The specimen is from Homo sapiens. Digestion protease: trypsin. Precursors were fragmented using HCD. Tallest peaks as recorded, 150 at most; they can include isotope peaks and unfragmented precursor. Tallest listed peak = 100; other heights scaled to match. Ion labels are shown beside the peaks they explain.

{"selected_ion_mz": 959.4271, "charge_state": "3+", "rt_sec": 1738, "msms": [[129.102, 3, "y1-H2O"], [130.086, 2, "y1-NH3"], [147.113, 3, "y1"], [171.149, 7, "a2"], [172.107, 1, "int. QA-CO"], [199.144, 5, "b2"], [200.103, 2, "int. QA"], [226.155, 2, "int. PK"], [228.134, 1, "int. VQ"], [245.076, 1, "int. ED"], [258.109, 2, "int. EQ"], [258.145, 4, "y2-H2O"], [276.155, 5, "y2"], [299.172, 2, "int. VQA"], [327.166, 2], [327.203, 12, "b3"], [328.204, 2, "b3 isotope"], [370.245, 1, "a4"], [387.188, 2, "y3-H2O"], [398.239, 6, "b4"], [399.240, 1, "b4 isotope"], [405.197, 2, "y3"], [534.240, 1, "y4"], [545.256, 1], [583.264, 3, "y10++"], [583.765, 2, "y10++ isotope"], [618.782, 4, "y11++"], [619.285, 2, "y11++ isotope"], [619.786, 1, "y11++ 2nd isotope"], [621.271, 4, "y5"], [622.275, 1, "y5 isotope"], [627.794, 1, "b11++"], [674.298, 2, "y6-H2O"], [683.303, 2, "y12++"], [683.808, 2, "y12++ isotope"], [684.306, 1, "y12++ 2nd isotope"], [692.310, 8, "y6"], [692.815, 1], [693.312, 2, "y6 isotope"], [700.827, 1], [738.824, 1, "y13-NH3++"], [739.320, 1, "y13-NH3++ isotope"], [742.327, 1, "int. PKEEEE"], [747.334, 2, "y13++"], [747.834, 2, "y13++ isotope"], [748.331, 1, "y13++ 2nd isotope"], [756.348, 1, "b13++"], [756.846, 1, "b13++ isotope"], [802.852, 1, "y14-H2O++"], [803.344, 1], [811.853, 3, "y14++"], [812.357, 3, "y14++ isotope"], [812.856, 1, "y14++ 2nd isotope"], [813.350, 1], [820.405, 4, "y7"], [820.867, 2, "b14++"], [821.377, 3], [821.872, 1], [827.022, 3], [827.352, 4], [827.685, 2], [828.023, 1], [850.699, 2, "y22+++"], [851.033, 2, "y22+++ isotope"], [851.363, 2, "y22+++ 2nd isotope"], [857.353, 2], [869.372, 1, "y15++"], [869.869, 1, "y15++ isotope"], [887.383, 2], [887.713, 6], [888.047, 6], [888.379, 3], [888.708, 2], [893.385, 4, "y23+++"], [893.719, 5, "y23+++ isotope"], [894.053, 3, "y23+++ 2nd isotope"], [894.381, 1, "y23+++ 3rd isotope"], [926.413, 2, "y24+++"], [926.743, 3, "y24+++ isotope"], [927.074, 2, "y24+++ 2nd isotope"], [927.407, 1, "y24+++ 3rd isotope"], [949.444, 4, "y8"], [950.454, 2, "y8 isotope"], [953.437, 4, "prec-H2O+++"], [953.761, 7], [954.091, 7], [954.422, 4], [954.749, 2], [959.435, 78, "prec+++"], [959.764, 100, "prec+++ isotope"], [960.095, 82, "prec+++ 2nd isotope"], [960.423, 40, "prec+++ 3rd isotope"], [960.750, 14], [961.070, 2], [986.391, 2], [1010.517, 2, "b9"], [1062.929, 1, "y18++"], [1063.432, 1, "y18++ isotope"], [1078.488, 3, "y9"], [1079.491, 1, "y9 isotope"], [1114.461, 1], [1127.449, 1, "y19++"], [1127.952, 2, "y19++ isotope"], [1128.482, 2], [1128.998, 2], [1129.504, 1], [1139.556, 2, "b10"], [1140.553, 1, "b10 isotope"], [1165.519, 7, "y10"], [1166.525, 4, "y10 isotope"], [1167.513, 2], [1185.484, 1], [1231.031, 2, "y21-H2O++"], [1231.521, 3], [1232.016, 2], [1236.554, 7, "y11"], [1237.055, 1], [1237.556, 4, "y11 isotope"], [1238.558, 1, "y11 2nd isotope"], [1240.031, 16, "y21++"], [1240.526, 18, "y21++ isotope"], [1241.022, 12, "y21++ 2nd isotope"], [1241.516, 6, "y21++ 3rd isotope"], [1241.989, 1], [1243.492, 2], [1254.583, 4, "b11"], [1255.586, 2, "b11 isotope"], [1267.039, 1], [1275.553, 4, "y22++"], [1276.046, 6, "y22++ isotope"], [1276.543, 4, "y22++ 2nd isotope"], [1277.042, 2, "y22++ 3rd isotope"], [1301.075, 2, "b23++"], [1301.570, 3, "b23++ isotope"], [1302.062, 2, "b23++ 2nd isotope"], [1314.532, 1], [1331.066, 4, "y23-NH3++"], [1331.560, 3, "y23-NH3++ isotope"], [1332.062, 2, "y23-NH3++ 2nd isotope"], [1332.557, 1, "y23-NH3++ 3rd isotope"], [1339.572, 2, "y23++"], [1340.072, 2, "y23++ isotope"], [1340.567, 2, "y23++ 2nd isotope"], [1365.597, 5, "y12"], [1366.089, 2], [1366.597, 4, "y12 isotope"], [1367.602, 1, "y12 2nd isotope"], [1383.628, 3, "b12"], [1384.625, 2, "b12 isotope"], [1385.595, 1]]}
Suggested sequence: VVQAPKEEEEDEQEASEEKASEEEK (almost certain)
Modifications: none
Molecular formula: C117H186N30O54
Calculated monoisotopic mass: 2875.2731 Da
Intensity explained: 86%
Backbone bonds with an ion: 22 of 24
Protein match: Protein Z-dependent protease inhibitor (SERPINA10, Q9UK55)
Species: Homo sapiens
Precursor neutral mass: 2875.259 Da
Order taken from the database: P5-K6